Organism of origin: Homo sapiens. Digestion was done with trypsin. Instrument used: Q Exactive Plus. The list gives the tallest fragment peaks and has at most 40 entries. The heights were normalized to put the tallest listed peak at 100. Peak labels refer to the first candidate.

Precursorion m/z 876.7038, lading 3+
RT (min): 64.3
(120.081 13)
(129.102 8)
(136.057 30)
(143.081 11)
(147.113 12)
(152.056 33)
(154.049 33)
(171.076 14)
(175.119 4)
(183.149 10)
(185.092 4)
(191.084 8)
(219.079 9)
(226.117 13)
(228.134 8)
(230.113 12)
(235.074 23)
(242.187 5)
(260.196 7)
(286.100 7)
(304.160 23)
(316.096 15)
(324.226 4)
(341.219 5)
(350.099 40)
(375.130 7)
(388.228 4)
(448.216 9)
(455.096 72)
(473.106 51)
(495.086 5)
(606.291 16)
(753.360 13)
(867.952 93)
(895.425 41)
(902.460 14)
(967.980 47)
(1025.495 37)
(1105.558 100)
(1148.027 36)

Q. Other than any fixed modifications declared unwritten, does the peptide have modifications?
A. Yes. To be listed: oxidation on M2, phosphorylation on S7 and carbamidomethylation on C18.

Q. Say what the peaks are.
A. 147.113 (y1), 260.196 (y2), 606.291 (y5), 753.360 (y6), 867.952 (y14^2), 235.074 (b2), 350.099 (b3), 129.102 (y1-H2O), 242.187 (y2-H2O), 902.460 (y15-H3PO4^2), 967.980 (y16-H3PO4^2), 1025.495 (y17-H3PO4^2), 171.076 (b2-CH4SO), 120.081 (immonium F)

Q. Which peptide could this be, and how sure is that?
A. SM[Oxidation]DMDMS[Phospho]PLRPQNYLFGC[Carbamidomethyl]ELK
How sure: 85%
Other possibilities: SMDM[Oxidation]DMS[Phospho]PLRPQNYLFGC[Carbamidomethyl]ELK 10%

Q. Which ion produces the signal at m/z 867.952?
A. Peak at m/z 867.952, assigned y14^2: the last 14 residues (PLRPQNYLFGCELK), charge 2+.

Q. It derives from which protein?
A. Nucleophosmin (NPM1, P06748), residues 4 to 24.